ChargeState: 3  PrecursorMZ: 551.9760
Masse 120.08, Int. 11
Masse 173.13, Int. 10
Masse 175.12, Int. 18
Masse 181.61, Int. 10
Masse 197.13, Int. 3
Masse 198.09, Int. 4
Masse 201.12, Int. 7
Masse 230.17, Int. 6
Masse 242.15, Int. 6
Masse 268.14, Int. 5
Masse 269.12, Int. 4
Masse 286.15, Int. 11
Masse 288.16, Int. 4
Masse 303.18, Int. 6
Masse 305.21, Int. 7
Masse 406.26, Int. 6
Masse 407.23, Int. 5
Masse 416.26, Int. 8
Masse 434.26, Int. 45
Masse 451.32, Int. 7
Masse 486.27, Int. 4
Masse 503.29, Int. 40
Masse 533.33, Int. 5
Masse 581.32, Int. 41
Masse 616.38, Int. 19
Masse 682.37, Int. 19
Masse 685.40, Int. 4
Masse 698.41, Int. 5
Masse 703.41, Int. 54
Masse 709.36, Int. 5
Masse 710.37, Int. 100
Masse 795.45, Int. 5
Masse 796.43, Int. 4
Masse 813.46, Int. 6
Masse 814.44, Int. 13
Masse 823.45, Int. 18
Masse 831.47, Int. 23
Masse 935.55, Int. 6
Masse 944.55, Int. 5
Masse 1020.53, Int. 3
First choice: [+304.2071]-EFELQSLSLQR
Assignment confidence: near certain
Not ruled out: none
Mods: a TMTpro tag on the N-terminus
Precursor error: +0.2 ppm
Explained intensity: 89%
Bonds covered: 10 of 10
From protein: Microtubule cross-linking factor 2 (MTCL2, O94964)
Organism: Homo sapiens
Precursor neutral mass: 1652.906 Da
Identified fragments:
- b3, 710.37
- y6, 703.41
- b1, 434.26
- b2, 581.32
- y4, 503.29
- y7, 831.47
- a3, 682.37
- y5, 616.38
- b4, 823.45
- y1, 175.12
- y7-NH3, 814.44
- y2-NH3, 286.15
- imm(F), 120.08
- internal-SL-CO, 173.13
- y3, 416.26
- whole tag, 305.21
- internal-SL, 201.12
- y7-H2O, 813.46
- y2, 303.18
- a1, 406.26
- internal-LQ, 242.15
- y7-H2O++, 407.23
- a4, 795.45
- y8, 944.55
- y4-NH3, 486.27
- y6-H2O, 685.40
- internal-SLS, 288.16
- b6-H2O, 1020.53

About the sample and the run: organism=Homo sapiens. Sample details: material: Merkel cell carcinoma cells. Cleaved with trypsin. Instrument: Orbitrap Eclipse (fragmentation by HCD).